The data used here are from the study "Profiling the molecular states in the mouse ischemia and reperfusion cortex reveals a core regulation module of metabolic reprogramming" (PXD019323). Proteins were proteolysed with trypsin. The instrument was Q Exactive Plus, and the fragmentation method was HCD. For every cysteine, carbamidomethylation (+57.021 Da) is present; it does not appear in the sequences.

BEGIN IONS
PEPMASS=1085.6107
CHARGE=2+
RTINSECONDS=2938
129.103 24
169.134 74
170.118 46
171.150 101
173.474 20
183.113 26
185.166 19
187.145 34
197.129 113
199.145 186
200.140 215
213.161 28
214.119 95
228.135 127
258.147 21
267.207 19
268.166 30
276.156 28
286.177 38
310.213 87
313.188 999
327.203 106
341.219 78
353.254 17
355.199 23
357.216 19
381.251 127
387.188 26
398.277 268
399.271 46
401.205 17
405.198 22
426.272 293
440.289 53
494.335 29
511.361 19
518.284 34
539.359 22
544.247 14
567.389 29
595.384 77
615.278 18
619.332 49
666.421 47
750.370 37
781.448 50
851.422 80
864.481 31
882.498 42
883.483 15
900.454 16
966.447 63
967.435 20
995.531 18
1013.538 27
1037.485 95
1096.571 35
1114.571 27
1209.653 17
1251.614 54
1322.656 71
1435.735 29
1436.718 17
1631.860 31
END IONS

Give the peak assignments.
- y2 +EK, 276.156
- y3 +E, 405.198
- y4 +L, 518.284
- y5 +T, 619.332
- y6 +M, 750.370
- y7 +T, 851.422
- y8 +D, 966.447
- y9 +A, 1037.485
- y10 +K[hydroxyisobutyryl], 1251.614
- y11 +A, 1322.656
- y12 +I, 1435.735
- y14 +PV, 1631.860
- b2 +VV, 199.145
- b3 +N, 313.188
- b4 +I, 426.272
- b5 +I, 539.359
- y1-H2O, 129.103
- y2-H2O, 258.147
- y3-H2O, 387.188
- a2, 171.150
- a4, 398.277
- a5, 511.361
- int(PV-CO), 169.134
- int(VI-CO), 185.166
- int(PV), 197.129
- int(NI-CO), 200.140
- int(VI), 213.161
- int(VN), 214.119
- int(NI), 228.135
- int(AK[hydroxyisobutyryl]), 286.177
- int(IPV), 310.213
- int(VNI), 327.203
- int(NII), 341.219
- int(AK[hydroxyisobutyryl]A), 357.216
- int(PVIA), 381.251
- int(K[hydroxyisobutyryl]AD), 401.205
- int(VNII), 440.289
- int(PVIAK[hydroxyisobutyryl]), 595.384
- int(PVIAK[hydroxyisobutyryl]A), 666.421

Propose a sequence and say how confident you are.
VVNIIPVIAK[hydroxyisobutyryl]ADTMTLEEK
Probability: 0.90

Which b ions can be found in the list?
b2, b3, b4 and b5.

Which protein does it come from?
Neuronal-specific septin-3 (Septin3, Q9Z1S5), residues 199 to 217.

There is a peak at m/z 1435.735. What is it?
Ion: y12. m/z: 1435.735. Corresponds to the last 12 residues (IAKADTMTLEEK), charge 1+.